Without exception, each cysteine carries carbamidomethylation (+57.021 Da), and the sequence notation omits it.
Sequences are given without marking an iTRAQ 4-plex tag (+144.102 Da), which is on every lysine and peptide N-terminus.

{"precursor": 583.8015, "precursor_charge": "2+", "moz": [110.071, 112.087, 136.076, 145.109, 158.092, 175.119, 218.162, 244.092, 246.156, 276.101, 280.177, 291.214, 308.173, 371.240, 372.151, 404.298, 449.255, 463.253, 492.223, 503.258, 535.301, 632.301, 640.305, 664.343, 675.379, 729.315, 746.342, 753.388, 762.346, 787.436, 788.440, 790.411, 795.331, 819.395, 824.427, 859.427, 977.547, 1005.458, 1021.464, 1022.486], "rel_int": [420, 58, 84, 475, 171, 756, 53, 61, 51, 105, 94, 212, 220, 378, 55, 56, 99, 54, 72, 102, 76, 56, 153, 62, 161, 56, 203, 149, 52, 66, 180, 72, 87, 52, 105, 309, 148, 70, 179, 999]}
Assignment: YINEQAER
P(correct): 99%
Modifications: only the fixed ones
Chemical formula: C47[13C]3H79N14[15N]O17
Mass error: +3.0 ppm
Explained intensity: 41%
Backbone bonds with an ion: 5 of 7
Source protein: Dynein axonemal heavy chain 8 (Dnah8, Q91XQ0)
Residues: 3300-3307
Protein's organism: Mus musculus
Annotated peaks: {"y1 +R": 175.119, "y4 +QAE": 503.258, "y5 +E": 632.301, "y6 +N": 746.342, "y7 +I": 859.427, "b1 +Y": 308.173, "b3 +IN": 535.301, "b4 +E": 664.343, "y1-NH3": 158.092, "y6-NH3": 729.315, "a1": 280.177, "int(NEQ)": 372.151, "imm(R-NH3)": 112.087, "imm(Y)": 136.076, "intact tag": 145.109}

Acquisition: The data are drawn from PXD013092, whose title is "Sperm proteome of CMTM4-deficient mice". Organism(s): Mus musculus. The sample: material: sperm; itraq mix: Cmtm4 knockout and wild type. The protein sample was treated with trypsin for digestion. MS instrument: Q Exactive.